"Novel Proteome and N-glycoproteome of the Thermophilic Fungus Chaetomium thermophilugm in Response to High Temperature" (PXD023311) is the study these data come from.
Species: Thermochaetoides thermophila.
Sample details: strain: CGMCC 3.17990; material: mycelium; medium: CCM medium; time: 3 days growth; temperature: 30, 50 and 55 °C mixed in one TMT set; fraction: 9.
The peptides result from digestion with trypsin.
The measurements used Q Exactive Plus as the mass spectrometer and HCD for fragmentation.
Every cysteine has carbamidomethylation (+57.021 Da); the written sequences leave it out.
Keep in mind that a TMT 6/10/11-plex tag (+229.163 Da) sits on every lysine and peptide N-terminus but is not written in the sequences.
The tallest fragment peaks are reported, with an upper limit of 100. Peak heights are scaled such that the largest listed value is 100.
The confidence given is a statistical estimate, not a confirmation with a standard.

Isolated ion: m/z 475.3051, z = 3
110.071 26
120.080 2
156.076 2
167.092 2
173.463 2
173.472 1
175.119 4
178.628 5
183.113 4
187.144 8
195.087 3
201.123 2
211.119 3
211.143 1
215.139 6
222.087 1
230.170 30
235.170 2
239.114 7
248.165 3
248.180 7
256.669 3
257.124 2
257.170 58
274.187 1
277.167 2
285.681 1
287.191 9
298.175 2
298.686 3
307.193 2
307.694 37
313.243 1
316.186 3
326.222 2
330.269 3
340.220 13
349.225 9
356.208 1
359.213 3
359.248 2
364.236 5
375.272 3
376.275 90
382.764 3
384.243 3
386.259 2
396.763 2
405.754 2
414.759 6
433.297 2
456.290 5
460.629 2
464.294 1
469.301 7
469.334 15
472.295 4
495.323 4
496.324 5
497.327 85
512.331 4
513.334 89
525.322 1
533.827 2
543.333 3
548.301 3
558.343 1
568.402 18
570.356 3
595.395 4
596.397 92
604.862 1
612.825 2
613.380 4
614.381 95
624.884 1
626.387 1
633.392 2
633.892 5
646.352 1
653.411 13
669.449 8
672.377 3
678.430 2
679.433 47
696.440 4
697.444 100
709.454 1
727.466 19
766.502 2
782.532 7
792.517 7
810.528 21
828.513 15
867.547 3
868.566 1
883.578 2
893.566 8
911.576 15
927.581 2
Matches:
1. GPLVTITHK	firm
Modifications: only the fixed ones
Formula: C60[13C]8H116N14[15N]2O16
Precursor error: -2.1 ppm
Observed mass: 1422.893 Da
Fragment matches:
m/z 110.07: imm. H
m/z 183.11: int VT-H2O
m/z 187.14: int TI-CO
m/z 201.12: int VT
m/z 211.12: int TH-CO
m/z 211.14: int PL
m/z 215.14: int TI
m/z 230.17: intact tag
m/z 239.11: int TH
m/z 257.17: y2^2
m/z 287.19: b1
m/z 298.18: int TIT-H2O
m/z 298.69: y3-H2O^2
m/z 307.69: y3^2
m/z 316.19: int TIT
m/z 359.25: y1-NH3
m/z 364.24: y4^2
m/z 376.28: y1
m/z 384.24: b2
m/z 405.75: y5-H2O^2
m/z 414.76: y5^2
m/z 464.29: y6^2
m/z 469.30: precursor-H2O^3
m/z 469.33: a3
m/z 495.32: y2-H2O
m/z 497.33: b3
m/z 513.33: y2
m/z 568.40: a4
m/z 596.40: b4
m/z 614.38: y3
m/z 669.45: a5
m/z 679.43: b5-H2O
m/z 697.44: b5
m/z 709.45: y4-H2O
m/z 727.47: y4
m/z 782.53: a6
m/z 792.52: b6-H2O
m/z 810.53: b6
m/z 828.51: y5
m/z 883.58: a7
m/z 893.57: b7-H2O
m/z 911.58: b7
m/z 927.58: y6